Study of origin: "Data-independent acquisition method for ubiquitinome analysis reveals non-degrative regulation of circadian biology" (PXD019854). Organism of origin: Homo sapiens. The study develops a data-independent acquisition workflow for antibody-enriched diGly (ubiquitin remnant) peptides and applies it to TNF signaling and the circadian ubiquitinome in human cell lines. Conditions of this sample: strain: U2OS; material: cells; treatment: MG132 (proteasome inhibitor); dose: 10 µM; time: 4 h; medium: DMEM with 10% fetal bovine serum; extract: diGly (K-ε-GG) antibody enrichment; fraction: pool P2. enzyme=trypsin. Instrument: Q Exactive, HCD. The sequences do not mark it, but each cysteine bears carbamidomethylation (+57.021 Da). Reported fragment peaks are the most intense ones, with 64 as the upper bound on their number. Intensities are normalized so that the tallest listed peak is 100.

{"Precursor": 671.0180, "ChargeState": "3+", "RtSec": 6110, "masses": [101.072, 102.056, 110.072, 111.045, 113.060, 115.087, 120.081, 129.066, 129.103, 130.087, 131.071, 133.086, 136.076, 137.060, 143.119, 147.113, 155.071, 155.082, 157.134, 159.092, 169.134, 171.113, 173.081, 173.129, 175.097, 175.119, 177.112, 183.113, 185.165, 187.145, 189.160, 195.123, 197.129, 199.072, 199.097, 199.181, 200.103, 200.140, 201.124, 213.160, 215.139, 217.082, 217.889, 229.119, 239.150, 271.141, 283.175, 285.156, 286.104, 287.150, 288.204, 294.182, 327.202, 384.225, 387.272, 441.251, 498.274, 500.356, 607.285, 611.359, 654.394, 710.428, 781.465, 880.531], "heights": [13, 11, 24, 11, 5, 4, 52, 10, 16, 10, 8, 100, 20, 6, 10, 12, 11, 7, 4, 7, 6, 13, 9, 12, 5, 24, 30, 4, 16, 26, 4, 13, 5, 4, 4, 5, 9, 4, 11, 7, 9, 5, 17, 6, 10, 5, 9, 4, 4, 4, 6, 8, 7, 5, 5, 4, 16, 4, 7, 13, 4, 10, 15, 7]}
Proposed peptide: GAAAESLVESSEVAVIGFFK
Estimated probability: 99%
Modifications: none
Error: +0.6 ppm
Share of listed intensity explained: 29%
Backbone bonds with an ion: 11 of 19
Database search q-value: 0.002
Organism: Homo sapiens
Precursor neutral mass: 2010.032 Da
Specificity: one end was not made by the enzyme
Residues the ladder does not order: G1-A2, E5-E12
Peak identities: 147.113 (y1); 294.182 (y2); 441.251 (y3); 498.274 (y4); 611.359 (y5); 710.428 (y6); 781.465 (y7); 880.531 (y8); 129.066 (b2); 200.103 (b3); 271.141 (b4); 129.103 (y1-H2O); 130.087 (y1-NH3); 101.072 (a2); 102.056 (Imm-E); 120.081 (Imm-F)